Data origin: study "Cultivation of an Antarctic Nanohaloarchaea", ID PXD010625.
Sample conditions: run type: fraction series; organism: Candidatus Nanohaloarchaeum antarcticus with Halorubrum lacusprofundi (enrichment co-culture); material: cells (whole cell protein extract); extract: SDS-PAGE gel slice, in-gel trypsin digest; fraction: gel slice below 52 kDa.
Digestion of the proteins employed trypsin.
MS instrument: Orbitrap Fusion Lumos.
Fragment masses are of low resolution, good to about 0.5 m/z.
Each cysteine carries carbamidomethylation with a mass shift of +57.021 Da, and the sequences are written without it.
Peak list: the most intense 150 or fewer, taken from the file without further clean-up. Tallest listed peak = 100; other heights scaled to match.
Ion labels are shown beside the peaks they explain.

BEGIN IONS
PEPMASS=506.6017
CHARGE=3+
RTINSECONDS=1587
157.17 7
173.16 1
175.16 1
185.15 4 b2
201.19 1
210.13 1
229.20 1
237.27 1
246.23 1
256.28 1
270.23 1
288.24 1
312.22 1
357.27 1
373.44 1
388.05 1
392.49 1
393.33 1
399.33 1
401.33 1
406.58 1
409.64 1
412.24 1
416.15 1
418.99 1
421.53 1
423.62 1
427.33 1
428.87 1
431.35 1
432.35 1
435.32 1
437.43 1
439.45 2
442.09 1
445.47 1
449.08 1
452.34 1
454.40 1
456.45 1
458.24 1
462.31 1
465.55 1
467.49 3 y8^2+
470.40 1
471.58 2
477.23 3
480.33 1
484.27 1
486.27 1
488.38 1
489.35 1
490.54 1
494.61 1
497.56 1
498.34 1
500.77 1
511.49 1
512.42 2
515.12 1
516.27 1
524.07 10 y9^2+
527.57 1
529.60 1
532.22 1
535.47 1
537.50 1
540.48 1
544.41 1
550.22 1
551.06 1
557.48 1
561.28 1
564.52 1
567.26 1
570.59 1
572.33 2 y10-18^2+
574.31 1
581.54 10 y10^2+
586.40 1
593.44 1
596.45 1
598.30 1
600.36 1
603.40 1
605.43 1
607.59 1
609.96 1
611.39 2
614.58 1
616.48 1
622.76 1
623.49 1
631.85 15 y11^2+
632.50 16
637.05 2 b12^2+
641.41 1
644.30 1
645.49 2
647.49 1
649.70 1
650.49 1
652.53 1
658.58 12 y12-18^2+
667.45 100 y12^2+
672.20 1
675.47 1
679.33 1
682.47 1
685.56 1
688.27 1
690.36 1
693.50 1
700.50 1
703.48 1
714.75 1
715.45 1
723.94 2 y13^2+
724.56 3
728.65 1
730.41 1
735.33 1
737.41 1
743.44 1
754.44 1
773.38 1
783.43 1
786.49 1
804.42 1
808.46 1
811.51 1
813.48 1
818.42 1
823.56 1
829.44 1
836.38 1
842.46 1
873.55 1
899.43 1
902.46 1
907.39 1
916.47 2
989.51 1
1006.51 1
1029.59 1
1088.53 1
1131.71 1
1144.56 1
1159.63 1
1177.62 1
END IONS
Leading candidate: ALATDISREESVAR
Estimated probability: 99%
Also possible: none found
Modified residues: none
Precursor error: -0.8 ppm
Share of listed intensity explained: 57%
Cleavages seen: 7 of 13
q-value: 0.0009